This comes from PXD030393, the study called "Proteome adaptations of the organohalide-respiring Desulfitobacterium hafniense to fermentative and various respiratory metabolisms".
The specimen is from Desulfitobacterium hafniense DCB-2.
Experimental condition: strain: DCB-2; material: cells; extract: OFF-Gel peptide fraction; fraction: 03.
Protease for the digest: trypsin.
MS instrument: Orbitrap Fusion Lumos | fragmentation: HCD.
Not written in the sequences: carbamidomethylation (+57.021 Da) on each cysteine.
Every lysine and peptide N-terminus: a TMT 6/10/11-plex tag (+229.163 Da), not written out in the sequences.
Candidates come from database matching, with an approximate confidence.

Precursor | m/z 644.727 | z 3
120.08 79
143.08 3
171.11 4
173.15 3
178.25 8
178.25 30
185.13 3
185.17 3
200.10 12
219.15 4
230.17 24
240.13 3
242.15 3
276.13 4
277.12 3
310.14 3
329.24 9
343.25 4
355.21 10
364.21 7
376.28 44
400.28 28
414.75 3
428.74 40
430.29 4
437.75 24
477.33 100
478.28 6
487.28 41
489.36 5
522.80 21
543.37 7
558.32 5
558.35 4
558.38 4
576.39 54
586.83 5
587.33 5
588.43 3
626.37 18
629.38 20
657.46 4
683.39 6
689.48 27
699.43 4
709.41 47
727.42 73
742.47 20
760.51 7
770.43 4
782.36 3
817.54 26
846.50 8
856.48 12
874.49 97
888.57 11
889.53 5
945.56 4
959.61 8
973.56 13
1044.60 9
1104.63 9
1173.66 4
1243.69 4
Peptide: VAPETFVAAGALVTK (high, 99%)
Elemental formula: C84[13C]8H152N18[15N]2O24 | Explained intensity: 69% | Bond coverage: 13 of 14
Peak annotations:
376.28	y1
477.33	y2
576.39	y3
689.48	y4
760.51	y5
817.54	y6
888.57	y7
959.61	y8
329.24	b1
400.28	b2
626.37	b4
727.42	b5
874.49	b6
973.56	b7
1044.60	b8
1243.69	b11
558.38	y3-H2O
709.41	b5-H2O
856.48	b6-H2O
699.43	a5
846.50	a6
945.56	a7
143.08	int(AA)
171.11	int(VA)
185.13	int(AL)
200.10	int(AAG)
242.15	int(VAA)
120.08	imm(F)
230.17	intact tag